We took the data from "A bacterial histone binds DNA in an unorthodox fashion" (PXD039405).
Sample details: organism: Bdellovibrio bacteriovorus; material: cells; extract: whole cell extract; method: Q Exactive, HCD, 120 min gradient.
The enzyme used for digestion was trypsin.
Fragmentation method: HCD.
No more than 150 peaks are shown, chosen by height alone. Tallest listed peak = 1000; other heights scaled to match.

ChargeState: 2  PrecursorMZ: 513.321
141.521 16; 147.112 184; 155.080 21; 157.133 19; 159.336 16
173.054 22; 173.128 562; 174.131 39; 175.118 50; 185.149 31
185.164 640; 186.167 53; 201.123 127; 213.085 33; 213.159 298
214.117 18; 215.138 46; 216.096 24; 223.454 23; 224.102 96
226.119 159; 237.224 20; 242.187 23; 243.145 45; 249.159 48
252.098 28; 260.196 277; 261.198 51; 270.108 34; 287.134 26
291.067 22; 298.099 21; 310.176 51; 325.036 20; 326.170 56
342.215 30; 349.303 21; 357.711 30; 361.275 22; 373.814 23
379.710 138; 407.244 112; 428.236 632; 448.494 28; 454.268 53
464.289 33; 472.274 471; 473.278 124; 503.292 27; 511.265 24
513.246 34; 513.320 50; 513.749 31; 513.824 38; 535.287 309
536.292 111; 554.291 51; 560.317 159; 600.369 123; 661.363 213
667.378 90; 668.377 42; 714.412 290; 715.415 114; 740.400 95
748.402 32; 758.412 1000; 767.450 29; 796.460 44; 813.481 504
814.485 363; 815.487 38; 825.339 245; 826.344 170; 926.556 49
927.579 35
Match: VIVNKPDLK (confidence 99%)
PTMs: none
Elemental formula: C47H84N12O13
Matched intensity: 43%
Backbone bonds with an ion: 7 of 8
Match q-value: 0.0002
Organism: Bdellovibrio bacteriovorus
Annotated peaks:
y_1	147.11
a_2	185.16
a_2 iso1	186.17
b_2	213.16
y_2-H2O	242.19
y_2	260.20
y_2 iso1	261.20
int PDL	326.17
int VNK	342.22
y_6^2	357.71
y_7^2	407.24
y_4-H2O	454.27
y_4	472.27
y_4 iso1	473.28
prec^2	513.32
prec^2 iso1	513.82
y_5	600.37
y_6	714.41
y_6 iso1	715.42
y_7-NH3	796.46
y_7	813.48
y_7 iso1	814.49
y_7 iso2	815.49
y_8	926.56